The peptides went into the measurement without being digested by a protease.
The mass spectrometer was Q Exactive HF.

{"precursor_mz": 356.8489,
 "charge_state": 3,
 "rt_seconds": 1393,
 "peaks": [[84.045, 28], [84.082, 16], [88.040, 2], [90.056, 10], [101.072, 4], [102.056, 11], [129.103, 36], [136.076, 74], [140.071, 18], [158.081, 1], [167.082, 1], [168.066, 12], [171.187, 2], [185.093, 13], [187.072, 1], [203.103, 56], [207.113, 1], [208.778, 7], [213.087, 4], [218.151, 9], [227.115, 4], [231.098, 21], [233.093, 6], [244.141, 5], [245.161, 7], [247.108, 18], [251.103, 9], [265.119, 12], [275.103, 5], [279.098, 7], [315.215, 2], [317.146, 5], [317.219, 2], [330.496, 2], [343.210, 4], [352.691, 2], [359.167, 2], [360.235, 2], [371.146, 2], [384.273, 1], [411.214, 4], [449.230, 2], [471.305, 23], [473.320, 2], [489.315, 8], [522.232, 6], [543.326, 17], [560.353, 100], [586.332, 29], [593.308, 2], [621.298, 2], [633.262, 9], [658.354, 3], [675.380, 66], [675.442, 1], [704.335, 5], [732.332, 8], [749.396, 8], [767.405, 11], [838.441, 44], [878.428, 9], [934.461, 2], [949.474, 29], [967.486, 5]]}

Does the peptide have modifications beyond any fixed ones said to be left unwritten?
No.

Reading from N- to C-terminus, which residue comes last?
A = alanine.

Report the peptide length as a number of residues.
The peptide has 9 residues.

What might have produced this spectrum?
TEYDSRVKA (confidence 0.99)

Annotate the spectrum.
90.056 = y1; 218.151 = y2; 317.219 = y3; 473.320 = y4; 560.353 = y5; 675.380 = y6; 838.441 = y7; 967.486 = y8; 231.098 = b2; 543.326 = y5-NH3; 658.354 = y6-NH3; 411.214 = y7-NH3(2+); 949.474 = y8-H2O; 213.087 = b2-H2O; 203.103 = a2; 244.141 = int. SR; 251.103 = int. YD-CO; 279.098 = int. YD; 343.210 = int. SRV; 359.167 = int. DSR; 384.273 = int. RVK; 471.305 = int. SRVK; 522.232 = int. YDSR; 84.045 = imm E-H2O; 84.082 = imm K-NH3; 88.040 = imm D; 102.056 = imm E; 136.076 = imm Y

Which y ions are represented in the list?
y1, y2, y3, y4, y5, y6, y7 and y8.

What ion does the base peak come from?
At m/z 560.353: y5, corresponding to the last 5 residues (SRVKA), charge 1+.

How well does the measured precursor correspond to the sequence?
The calculated m/z equals 356.8489; accordingly, the error equals +0.1 ppm.

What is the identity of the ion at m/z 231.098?
Peak m/z 231.098 -> b2: the first 2 residues (TE), charge 1+.